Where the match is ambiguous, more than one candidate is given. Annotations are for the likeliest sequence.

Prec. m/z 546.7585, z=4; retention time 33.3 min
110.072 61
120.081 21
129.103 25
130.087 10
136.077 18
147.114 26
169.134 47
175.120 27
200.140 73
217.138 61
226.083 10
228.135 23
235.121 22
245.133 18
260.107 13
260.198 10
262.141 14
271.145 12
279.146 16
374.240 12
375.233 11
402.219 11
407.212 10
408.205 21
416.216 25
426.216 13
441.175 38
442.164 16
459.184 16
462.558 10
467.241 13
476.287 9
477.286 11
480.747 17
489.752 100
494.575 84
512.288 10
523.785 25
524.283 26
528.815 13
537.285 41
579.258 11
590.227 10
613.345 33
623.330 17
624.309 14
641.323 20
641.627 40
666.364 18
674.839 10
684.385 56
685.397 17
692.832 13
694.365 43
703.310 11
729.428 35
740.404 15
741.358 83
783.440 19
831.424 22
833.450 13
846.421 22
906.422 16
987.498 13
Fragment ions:
m/z 262.14: y(2)
m/z 375.23: y(3)
m/z 512.29: y(4)
m/z 641.32: y(5)
m/z 740.40: y(6)
m/z 624.31: y(10) 2+
m/z 692.83: y(11) 2+
m/z 741.36: y(12) 2+
m/z 494.58: y(12) 3+
m/z 906.42: y(15) 2+
m/z 245.13: b(2)
m/z 703.31: b(6)
m/z 641.63: b(16) 3+
m/z 623.33: y(5)-H2O
m/z 217.14: a(2)
m/z 459.18: int. QNTD
m/z 579.26: int. PHSQE
m/z 110.07: imm H
m/z 136.08: imm Y
Leading candidate: IMQNTDPHSQEYVEHLKD (0.99)
Chemical formula: C93H142N26O33S | Error: +4.4 ppm | Matched intensity: 34% | Backbone bonds with an ion: 10 of 17 | Order taken from the database: I1-M2, N4-D6, S9-Y12, K17-D18

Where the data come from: Source organism: Homo sapiens. Which fragmentation method? HCD.